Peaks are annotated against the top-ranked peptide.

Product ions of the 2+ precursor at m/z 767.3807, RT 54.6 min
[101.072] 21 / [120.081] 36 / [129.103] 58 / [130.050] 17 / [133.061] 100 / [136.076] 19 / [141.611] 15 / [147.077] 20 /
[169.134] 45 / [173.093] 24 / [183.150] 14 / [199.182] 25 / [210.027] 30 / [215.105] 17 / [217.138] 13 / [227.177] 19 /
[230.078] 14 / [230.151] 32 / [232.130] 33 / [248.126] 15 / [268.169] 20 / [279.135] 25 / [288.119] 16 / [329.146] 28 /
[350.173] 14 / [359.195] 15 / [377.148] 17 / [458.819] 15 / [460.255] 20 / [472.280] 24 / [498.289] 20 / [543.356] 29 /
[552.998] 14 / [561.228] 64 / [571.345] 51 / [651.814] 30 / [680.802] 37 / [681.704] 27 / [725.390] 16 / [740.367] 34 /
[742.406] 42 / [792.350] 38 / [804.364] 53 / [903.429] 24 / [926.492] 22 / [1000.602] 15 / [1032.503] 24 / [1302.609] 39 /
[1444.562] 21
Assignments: y(1)+ (133.061); y(2)+ (232.130); y(7)+ (792.350); b(2)+ (230.151); b(3)+ (359.195); b(4)+ (472.280); b(5)+ (571.345); b(7)+ (742.406); b(9)+ (926.492); b(12)+ (1302.609); b(12)++ (651.814); y(2)-NH3+ (215.105); y(3)-H2O+ (329.146); b(7)-NH3+ (725.390); internal-FND (377.148); internal-PSFND (561.228); immonium F (120.081)
ID: TKELVGNPSFNDVN
Posterior probability: 99%
Also possible: nothing close
PTMs: none; Calculated monoisotopic mass: 1532.7471 Da; Mass error: -0.2 ppm; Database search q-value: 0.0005; Measured neutral mass: 1532.747 Da; Peptide ends: one end was not made by the enzyme

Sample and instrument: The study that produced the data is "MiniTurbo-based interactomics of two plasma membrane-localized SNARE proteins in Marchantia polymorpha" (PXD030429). Derived from Marchantia polymorpha. Digest: trypsin. Instrument and fragmentation method: Q Exactive, HCD.